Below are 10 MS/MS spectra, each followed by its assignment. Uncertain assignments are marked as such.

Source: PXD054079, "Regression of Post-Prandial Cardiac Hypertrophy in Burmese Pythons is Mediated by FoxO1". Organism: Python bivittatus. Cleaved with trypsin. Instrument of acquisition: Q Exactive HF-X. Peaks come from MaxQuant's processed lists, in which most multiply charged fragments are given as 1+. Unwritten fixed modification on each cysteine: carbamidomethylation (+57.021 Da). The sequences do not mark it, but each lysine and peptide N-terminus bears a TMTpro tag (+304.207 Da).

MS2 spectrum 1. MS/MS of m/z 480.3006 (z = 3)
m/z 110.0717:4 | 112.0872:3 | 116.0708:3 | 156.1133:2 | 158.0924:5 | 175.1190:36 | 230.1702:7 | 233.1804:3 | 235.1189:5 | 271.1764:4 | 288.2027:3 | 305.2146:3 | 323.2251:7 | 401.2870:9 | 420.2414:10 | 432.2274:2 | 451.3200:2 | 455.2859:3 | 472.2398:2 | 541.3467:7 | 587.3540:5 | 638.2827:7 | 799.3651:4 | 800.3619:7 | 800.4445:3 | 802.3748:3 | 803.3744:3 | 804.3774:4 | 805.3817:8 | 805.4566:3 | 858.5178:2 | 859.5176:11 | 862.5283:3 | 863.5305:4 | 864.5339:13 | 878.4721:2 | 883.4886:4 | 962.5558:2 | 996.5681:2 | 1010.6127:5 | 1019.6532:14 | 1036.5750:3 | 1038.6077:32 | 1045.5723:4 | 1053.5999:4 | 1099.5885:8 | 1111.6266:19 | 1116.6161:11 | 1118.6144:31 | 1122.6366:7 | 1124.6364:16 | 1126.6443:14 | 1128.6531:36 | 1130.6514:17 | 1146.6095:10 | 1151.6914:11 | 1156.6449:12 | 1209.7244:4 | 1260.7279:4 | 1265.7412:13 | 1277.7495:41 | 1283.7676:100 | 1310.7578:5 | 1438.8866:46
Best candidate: DKGEIIR (confidence 95%)
Elemental formula: C51[13C]14H113N13[15N]4O18
Labelled peaks: {"112.0872": "imm(R-NH3)", "158.0924": "y1-NH3+", "175.1190": "y1+", "271.1764": "y2-NH3+", "288.2027": "y2+", "305.2146": "whole tag", "401.2870": "y3+", "420.2414": "b1+", "455.2859": "b3++", "587.3540": "y5+", "1010.6127": "a4+", "1019.6532": "y6+", "1038.6077": "b4+", "1151.6914": "b5+", "1438.8866": "p+"}

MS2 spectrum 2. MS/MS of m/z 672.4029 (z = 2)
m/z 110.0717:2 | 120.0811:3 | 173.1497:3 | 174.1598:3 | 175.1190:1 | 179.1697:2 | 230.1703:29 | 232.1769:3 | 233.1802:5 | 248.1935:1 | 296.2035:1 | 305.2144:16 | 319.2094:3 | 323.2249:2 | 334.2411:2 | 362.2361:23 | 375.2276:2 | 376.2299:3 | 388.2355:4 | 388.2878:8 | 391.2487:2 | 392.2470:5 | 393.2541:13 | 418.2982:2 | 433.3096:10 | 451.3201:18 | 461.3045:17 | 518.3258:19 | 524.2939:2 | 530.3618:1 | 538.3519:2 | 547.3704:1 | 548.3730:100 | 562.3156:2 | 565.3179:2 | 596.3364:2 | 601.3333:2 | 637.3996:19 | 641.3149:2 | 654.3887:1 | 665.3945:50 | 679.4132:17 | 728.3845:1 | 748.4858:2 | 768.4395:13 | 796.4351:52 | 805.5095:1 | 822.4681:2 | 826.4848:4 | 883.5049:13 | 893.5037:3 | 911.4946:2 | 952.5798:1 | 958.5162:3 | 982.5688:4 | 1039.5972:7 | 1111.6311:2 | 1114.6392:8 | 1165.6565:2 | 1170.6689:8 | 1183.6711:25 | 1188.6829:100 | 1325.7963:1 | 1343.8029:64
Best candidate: GVGFMPK (confidence 95%)
Elemental formula: C50[13C]14H104N10[15N]4O14S
Labelled peaks: {"120.0811": "imm(F)", "305.2144": "whole tag", "334.2411": "a1+", "362.2361": "b1+", "433.3096": "a2+", "451.3201": "y1+", "461.3045": "b2+", "518.3258": "b3+", "530.3618": "y2-H2O+", "548.3730": "y2+", "637.3996": "a4+", "665.3945": "b4+", "679.4132": "y3+", "768.4395": "a5+", "796.4351": "b5+", "826.4848": "y4+", "883.5049": "y5+", "982.5688": "y6+", "1343.8029": "p+"}

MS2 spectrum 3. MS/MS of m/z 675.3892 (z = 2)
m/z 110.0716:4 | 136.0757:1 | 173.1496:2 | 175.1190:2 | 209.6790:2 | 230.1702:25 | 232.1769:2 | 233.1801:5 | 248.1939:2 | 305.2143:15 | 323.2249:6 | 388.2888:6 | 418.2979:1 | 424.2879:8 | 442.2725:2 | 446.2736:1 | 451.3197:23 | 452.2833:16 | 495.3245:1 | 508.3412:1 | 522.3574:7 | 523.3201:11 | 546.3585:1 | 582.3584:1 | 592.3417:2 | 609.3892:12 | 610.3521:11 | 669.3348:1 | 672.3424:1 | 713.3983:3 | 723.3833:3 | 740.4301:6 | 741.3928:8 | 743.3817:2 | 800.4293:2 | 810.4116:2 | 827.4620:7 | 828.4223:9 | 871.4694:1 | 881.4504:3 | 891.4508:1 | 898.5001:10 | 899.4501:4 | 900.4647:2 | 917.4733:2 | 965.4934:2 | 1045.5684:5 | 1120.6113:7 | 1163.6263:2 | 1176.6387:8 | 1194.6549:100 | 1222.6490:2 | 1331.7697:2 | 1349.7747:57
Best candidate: FASMSAK (confidence 98%)
Elemental formula: C48[13C]14H102N10[15N]4O16S
Labelled peaks: {"305.2143": "whole tag", "424.2879": "a1+", "451.3197": "y1+", "452.2833": "b1+", "495.3245": "a2+", "522.3574": "y2+", "523.3201": "b2+", "582.3584": "a3+", "592.3417": "b3-H2O+", "609.3892": "y3+", "610.3521": "b3+", "713.3983": "a4+", "723.3833": "b4-H2O+", "740.4301": "y4+", "741.3928": "b4+", "800.4293": "a5+", "810.4116": "b5-H2O+", "827.4620": "y5+", "828.4223": "b5+", "881.4504": "b6-H2O+", "898.5001": "y6+", "1349.7747": "p+"}

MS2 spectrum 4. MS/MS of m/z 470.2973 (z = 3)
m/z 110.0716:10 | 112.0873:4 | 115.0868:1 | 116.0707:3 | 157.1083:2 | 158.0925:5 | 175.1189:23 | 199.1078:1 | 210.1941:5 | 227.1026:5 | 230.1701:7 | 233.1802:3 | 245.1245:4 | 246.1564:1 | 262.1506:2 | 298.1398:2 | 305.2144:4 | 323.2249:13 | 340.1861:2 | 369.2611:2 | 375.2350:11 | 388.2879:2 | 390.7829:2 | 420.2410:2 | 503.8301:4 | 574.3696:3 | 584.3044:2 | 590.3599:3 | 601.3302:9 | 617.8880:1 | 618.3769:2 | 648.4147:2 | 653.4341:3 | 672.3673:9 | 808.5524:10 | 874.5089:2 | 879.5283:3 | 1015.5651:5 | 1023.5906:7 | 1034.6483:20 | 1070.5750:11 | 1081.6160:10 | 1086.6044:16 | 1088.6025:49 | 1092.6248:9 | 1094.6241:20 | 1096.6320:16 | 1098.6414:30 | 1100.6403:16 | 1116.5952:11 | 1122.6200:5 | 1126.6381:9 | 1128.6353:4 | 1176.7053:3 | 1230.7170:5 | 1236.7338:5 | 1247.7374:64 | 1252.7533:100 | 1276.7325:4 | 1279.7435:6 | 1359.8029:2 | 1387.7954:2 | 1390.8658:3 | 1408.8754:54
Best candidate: KAPEISR (confidence 90%)
Elemental formula: C50[13C]14H111N13[15N]4O17
Labelled peaks: {"112.0873": "imm(R-NH3)", "157.1083": "y1-H2O+", "158.0925": "y1-NH3+", "175.1189": "y1+", "245.1245": "y2-NH3+", "262.1506": "y2+", "305.2144": "whole tag", "369.2611": "b1++", "375.2350": "y3+", "574.3696": "b5++", "584.3044": "y5-NH3+", "601.3302": "y5+", "617.8880": "b6++", "672.3673": "y6+", "808.5524": "b2+", "1034.6483": "b4+", "1408.8754": "p+"}

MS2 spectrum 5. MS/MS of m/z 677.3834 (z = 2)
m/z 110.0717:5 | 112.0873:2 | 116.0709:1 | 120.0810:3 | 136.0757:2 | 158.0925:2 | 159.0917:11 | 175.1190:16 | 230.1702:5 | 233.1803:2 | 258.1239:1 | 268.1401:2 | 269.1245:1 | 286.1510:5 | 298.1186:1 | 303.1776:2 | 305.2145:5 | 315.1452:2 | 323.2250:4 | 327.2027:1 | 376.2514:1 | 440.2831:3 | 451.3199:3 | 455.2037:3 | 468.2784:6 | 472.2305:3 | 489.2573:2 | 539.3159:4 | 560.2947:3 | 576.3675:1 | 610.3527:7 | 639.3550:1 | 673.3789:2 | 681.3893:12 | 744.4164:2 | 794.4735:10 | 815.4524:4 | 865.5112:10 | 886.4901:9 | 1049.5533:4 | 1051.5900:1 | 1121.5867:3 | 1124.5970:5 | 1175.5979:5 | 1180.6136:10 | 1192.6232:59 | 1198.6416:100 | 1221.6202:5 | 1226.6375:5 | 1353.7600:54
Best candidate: YAAALAWQR (confidence 99%)
Elemental formula: C57[13C]7H97N15[15N]2O15
Labelled peaks: {"112.0873": "imm(R-NH3)", "136.0757": "imm(Y)", "158.0925": "y1-NH3+", "159.0917": "imm(W)", "175.1190": "y1+", "286.1510": "y2-NH3+", "303.1776": "y2+", "305.2145": "whole tag", "327.2027": "int(AAAL)", "440.2831": "a1+", "468.2784": "b1+", "472.2305": "y3-NH3+", "489.2573": "y3+", "539.3159": "b2+", "560.2947": "y4+", "610.3527": "b3+", "673.3789": "y5+", "681.3893": "b4+", "744.4164": "y6+", "794.4735": "b5+", "815.4524": "y7+", "865.5112": "b6+", "886.4901": "y8+", "1051.5900": "b7+", "1353.7600": "p+"}

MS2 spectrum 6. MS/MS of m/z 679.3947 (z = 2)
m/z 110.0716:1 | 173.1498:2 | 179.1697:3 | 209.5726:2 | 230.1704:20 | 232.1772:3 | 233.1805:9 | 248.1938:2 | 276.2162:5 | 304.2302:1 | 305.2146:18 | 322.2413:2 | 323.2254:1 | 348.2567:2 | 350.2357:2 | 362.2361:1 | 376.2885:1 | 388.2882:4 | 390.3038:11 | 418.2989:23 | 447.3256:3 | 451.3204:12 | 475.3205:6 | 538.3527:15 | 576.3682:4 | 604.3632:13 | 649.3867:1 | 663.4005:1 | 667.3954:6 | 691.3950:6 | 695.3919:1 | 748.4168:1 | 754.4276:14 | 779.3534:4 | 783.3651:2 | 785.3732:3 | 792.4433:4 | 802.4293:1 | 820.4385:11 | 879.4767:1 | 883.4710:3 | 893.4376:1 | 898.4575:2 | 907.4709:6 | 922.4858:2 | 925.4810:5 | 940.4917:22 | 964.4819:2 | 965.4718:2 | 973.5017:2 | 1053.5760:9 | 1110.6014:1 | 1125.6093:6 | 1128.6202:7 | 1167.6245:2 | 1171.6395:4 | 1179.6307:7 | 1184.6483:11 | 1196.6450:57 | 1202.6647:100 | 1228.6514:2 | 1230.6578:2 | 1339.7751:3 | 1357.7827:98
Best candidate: LGESESK (confidence 95%)
Elemental formula: C46[13C]14H102N10[15N]4O20
Labelled peaks: {"305.2146": "whole tag", "390.3038": "a1+", "418.2989": "b1+", "447.3256": "a2+", "451.3204": "y1+", "475.3205": "b2+", "538.3527": "y2+", "576.3682": "a3+", "604.3632": "b3+", "649.3867": "y3-H2O+", "663.4005": "a4+", "667.3954": "y3+", "691.3950": "b4+", "754.4276": "y4+", "792.4433": "a5+", "802.4293": "b5-H2O+", "820.4385": "b5+", "879.4767": "a6+", "883.4710": "y5+", "907.4709": "b6+", "922.4858": "y6-H2O+", "940.4917": "y6+", "1357.7827": "p+"}

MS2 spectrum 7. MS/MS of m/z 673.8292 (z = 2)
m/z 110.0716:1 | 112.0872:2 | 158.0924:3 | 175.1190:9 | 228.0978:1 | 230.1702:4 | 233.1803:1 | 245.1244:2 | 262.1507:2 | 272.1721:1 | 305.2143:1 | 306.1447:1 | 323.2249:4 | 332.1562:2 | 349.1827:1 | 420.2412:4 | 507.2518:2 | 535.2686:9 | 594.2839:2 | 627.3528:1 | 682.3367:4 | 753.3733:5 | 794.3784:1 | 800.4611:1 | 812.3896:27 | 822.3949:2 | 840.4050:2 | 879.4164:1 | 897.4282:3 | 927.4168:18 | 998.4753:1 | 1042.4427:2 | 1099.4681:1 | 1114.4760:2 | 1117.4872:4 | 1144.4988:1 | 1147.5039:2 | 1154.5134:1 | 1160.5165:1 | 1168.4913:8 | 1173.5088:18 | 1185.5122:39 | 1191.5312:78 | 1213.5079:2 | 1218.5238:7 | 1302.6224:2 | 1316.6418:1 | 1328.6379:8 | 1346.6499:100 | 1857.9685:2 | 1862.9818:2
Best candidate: DDFASGTSSR (confidence 99%)
Elemental formula: C49[13C]7H88N14[15N]2O22
Labelled peaks: {"112.0872": "imm(R-NH3)", "158.0924": "y1-NH3+", "175.1190": "y1+", "245.1244": "y2-NH3+", "262.1507": "y2+", "305.2143": "whole tag", "306.1447": "int(FAS)", "332.1562": "y3-NH3+", "349.1827": "y3+", "420.2412": "b1+", "507.2518": "y5+", "535.2686": "b2+", "594.2839": "y6+", "682.3367": "b3+", "753.3733": "b4+", "794.3784": "y8-H2O+", "812.3896": "y8+", "822.3949": "b5-H2O+", "840.4050": "b5+", "879.4164": "b6-H2O+", "897.4282": "b6+", "927.4168": "y9+", "998.4753": "b7+", "1346.6499": "p+"}

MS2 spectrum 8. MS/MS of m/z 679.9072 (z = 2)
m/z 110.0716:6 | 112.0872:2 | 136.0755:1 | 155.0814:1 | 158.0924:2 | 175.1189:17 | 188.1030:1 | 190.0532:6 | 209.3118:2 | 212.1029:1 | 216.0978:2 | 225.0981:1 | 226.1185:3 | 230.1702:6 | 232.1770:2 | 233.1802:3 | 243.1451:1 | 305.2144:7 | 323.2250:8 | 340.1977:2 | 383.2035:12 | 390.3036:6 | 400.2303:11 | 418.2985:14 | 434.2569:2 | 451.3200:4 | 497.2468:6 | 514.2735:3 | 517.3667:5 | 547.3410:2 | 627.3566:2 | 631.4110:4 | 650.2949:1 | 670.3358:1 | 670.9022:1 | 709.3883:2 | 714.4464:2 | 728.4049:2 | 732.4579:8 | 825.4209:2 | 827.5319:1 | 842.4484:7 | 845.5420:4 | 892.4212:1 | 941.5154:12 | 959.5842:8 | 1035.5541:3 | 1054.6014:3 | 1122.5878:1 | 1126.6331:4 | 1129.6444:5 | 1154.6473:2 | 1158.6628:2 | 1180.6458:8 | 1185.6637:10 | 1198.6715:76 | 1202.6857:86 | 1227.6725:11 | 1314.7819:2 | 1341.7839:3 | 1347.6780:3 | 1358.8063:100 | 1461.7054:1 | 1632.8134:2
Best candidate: LVNTINPGAR (confidence 98%)
Elemental formula: C53[13C]7H104N16[15N]2O17
Labelled peaks: {"112.0872": "imm(R-NH3)", "158.0924": "y1-NH3+", "175.1189": "y1+", "226.1185": "int(PGA)", "305.2144": "whole tag", "383.2035": "y4-NH3+", "390.3036": "a1+", "400.2303": "y4+", "418.2985": "b1+", "497.2468": "y5-NH3+", "514.2735": "y5+", "517.3667": "b2+", "627.3566": "y6+", "631.4110": "b3+", "670.9022": "p-H2O++", "714.4464": "b4-H2O+", "728.4049": "y7+", "732.4579": "b4+", "825.4209": "y8-NH3+", "827.5319": "b5-H2O+", "842.4484": "y8+", "845.5420": "b5+", "941.5154": "y9+", "959.5842": "b6+", "1358.8063": "p+"}

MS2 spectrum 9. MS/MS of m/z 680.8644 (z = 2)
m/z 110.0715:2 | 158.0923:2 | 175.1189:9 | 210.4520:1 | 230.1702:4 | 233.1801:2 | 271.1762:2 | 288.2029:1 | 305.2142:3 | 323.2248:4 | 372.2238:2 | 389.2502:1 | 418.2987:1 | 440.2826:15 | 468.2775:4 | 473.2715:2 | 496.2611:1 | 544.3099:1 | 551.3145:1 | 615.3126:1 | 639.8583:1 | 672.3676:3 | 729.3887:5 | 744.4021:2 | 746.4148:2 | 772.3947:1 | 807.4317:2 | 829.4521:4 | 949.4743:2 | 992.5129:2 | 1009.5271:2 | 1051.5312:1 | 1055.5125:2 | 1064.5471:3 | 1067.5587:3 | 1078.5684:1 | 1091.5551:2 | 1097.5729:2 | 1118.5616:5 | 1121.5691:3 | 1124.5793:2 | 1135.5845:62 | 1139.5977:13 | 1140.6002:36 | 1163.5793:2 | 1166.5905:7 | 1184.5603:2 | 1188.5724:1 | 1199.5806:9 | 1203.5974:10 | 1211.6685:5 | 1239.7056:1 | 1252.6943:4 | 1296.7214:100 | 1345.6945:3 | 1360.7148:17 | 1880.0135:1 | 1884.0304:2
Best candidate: YM(+15.99)QQTTLR (confidence 90%)
Elemental formula: C52[13C]7H98N14[15N]2O18S
Labelled peaks: {"158.0923": "y1-NH3+", "175.1189": "y1+", "271.1762": "y2-NH3+", "288.2029": "y2+", "305.2142": "whole tag", "372.2238": "y3-NH3+", "389.2502": "y3+", "440.2826": "a1+", "468.2775": "b1+", "473.2715": "y4-NH3+", "551.3145": "b2-CH4SO+", "615.3126": "b2+", "729.3887": "y6-NH3+", "746.4148": "y6+", "807.4317": "b4-CH4SO+", "829.4521": "y7-CH4SO+", "1009.5271": "b6-CH4SO+", "1055.5125": "b6-H2O+", "1360.7148": "p+"}

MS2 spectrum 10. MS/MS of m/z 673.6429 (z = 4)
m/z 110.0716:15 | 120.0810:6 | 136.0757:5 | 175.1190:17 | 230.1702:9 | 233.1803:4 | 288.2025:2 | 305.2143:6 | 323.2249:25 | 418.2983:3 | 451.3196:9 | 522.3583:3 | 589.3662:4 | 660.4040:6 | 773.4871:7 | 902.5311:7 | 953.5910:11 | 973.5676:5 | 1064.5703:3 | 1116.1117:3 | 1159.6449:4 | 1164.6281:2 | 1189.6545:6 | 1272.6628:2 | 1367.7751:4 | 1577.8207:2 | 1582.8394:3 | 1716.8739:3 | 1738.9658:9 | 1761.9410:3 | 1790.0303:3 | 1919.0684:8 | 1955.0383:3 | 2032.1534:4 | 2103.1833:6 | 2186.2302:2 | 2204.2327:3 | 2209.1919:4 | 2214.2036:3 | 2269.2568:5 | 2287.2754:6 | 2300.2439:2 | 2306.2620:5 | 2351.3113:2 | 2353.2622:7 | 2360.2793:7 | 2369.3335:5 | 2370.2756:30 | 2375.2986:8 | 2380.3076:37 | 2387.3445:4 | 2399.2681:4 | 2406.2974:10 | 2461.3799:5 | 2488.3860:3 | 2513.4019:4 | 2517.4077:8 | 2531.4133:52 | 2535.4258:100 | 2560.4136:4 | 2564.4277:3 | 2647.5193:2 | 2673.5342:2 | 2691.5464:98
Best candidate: LRAVSAAALQELQEYVLFPLR (confidence 60%); else another sequence or form (confidence 40%)
Labelled peaks: {"120.0810": "imm(F)", "136.0757": "imm(Y)", "175.1190": "y1+", "288.2025": "y2+", "305.2143": "whole tag", "323.2249": "b3++", "418.2983": "b1+", "1164.6281": "y9+", "1790.0303": "y15+", "2387.3445": "b19-NH3+", "2517.4077": "b20+", "2691.5464": "p+"}